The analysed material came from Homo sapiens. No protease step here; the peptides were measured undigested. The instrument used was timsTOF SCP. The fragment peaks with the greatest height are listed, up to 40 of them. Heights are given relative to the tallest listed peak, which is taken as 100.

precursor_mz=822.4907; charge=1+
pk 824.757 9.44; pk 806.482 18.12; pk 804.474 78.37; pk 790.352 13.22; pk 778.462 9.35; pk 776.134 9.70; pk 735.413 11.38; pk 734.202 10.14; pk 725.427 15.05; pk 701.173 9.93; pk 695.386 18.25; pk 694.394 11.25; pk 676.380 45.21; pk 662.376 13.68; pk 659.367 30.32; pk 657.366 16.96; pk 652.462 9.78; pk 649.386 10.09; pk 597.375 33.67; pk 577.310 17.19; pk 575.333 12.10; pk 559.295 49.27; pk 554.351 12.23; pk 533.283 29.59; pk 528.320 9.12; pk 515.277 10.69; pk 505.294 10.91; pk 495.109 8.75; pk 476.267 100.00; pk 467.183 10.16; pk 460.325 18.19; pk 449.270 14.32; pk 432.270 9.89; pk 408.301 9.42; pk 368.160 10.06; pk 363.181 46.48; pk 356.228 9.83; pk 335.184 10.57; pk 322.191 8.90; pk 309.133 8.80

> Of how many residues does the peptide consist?
Residue count: 8.

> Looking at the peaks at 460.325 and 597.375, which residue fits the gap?
The separation is 137.050, consistent with histidine (H) at residue mass 137.059.

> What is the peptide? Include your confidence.
- PGAHLTVK (prob. 99%)

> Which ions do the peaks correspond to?
b5 (476.27); precursor-18 (804.47); b6-18 (559.30); b4 (363.18); b7 (676.38); y5 (597.38); y4 (460.33); b6 (577.31); y7 (725.43); a4 (335.18); int AHL (322.19)

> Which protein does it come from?
Heterogeneous nuclear ribonucleoprotein A1 (HNRNPA1, P09651), residues 98 to 105 (other genes whose proteins hold it: 2).

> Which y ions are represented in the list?
y4, y5 and y7.

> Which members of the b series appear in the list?
b4, b5, b6 and b7.

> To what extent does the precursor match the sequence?
Calculation gives m/z 822.4832, hence an error of +9.1 ppm.